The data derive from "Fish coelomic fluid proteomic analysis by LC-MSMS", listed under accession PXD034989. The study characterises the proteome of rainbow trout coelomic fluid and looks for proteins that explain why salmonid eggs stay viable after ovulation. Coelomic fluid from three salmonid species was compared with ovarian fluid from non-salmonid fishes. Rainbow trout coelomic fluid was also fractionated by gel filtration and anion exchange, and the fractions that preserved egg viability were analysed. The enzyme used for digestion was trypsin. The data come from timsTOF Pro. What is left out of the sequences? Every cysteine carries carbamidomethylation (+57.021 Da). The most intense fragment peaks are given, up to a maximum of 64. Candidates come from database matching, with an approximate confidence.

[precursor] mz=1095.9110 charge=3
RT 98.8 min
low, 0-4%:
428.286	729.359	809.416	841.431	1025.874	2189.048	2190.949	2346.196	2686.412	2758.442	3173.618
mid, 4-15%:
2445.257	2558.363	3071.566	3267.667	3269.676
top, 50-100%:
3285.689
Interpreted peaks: 428.286: y4 | 809.416: y7 | 841.431: b8 | 2346.196: y21 | 2445.257: y22 | 2558.363: y23 | 2686.412: y24 | 3071.566: y28 | 3285.689: parent
Candidate peptides:
#1 ITNAEAQIVEILNHLVTSNVAM(ox)VHEDAPLK (weak, 60%)
#2 none of these (weak, 40%)